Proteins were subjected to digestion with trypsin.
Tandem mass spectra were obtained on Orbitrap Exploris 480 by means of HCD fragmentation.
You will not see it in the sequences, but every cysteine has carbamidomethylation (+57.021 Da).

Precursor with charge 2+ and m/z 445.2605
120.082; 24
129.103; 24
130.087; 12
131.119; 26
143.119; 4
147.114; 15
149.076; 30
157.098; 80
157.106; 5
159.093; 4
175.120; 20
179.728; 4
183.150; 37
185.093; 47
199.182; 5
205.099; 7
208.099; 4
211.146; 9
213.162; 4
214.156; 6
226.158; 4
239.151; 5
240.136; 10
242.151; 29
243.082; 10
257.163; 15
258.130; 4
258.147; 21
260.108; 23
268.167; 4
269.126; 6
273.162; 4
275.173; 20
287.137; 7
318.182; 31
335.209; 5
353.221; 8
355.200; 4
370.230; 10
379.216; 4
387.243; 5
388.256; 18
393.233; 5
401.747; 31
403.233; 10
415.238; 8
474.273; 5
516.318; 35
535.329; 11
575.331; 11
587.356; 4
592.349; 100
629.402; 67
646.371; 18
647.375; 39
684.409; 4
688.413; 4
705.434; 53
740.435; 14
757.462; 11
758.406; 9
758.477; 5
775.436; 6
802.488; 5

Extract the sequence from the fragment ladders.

The precursor is at m/z 445.2605, its charge is 2+, and its neutral mass is 888.506 Da.

y ladder from the C-terminus, baseline water + proton = 19.018:
y1 147.114: +128.096 = K
y2 275.173: +128.059 = Q
y3 388.256: +113.083 = L/I
y4 535.329: +147.073 = F
y5 592.349: +57.020 = G
y6 705.434: +113.085 = L/I
y7 802.488: +97.054 = P
Difference between MH+ and the last y ion: 87.03 = S

b series from the N-terminal end, starting value H+ (1.007):
b2 185.093: +184.086 = a gap consistent with P + S
b4 355.200: +170.107 = a gap consistent with A + V, or G + L/I

The matching sequence is SPIGFLQK, which has a calculated mass of 888.507 Da. The ladders do not distinguish L from I.

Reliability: very high
Ion assignments: imm. F (120.082), y1-H2O+ (129.103), y1-NH3+ (130.087), y1+ (147.114), a2+ (157.098), int. PI-CO (183.150), b2+ (185.093), int. GF (205.099), int. PI (211.146), int. LQ-CO (214.156), int. LQ (242.151), y2-H2O+ (257.163), y2-NH3+ (258.147), y4++ (268.167), y2+ (275.173), int. IGF (318.182), y6++ (353.221), b4+ (355.200), y3+ (388.256), y7-NH3++ (393.233), y7++ (401.747), int. PIGF (415.238), y4+ (535.329), y5+ (592.349), y6-NH3+ (688.413), y6+ (705.434), y7+ (802.488)